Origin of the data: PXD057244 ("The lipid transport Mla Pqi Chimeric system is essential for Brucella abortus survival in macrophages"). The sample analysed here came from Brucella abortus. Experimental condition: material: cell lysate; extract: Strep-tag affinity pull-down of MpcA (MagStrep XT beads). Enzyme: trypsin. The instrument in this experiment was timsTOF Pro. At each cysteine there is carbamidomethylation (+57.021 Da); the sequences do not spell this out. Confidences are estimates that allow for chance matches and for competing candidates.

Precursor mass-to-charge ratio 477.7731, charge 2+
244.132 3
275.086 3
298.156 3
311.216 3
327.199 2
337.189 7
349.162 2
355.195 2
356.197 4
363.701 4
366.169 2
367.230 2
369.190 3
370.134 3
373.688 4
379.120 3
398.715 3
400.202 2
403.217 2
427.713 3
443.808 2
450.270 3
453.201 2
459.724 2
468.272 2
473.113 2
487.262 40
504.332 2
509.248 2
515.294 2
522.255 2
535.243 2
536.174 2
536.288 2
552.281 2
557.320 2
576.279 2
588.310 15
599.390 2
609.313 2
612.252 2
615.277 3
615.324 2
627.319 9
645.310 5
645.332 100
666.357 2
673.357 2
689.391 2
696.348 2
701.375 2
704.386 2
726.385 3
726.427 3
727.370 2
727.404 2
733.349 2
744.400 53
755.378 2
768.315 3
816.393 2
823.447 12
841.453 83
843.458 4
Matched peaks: 487.262 (y4) | 244.132 (y4++) | 588.310 (y5) | 645.332 (y6) | 744.400 (y7) | 841.453 (y8) | 367.230 (b4) | 627.319 (y6-H2O) | 726.385 (y7-H2O) | 727.370 (y7-NH3) | 363.701 (y7-H2O++) | 823.447 (y8-H2O) | 450.270 (b5-H2O) | 355.195 (int. PVGT)
Matches:
#1 LPVGTPQSR (99%)
Elemental formula: C41H71N13O13
Precursor error: +2.3 ppm
Backbone bonds with an ion: 5 of 8
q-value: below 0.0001
From protein: DNA gyrase subunit A (gyrA, Q57D40)
Protein's organism: Brucella abortus
Measured neutral mass: 953.532 Da
Order not shown by the fragments: P6-R9